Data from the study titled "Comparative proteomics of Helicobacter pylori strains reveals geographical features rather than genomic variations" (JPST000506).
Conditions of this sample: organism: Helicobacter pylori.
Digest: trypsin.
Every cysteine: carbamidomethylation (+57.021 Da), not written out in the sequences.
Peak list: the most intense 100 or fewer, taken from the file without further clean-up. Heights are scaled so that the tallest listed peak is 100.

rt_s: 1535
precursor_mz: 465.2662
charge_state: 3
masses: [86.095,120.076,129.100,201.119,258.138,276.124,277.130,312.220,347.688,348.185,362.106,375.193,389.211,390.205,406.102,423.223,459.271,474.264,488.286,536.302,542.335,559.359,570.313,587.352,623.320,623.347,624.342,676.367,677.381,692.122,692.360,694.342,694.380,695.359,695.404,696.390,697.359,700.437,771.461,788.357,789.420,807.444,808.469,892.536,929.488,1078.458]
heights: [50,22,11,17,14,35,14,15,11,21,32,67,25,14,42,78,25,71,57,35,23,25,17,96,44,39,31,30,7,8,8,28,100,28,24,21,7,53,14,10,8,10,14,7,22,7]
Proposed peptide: FQVVLIASLFEK [very high, 99%]
Mods: none
Elemental formula: C68H108N14O17
Calculated mass: 1392.8017 Da
Bonds covered: 6 of 11
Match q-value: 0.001
Observed mass: 1392.777 Da
Annotation: 423.223: y3; 536.302: y4; 623.347: y5; 694.380: y6; 347.688: y6^2; 807.444: y7; 474.264: b4; 587.352: b5; 700.437: b6; 771.461: b7; 129.100: y1-18; 676.367: y6-18; 559.359: a5; 459.271: p-18^3; 86.095: imm L/I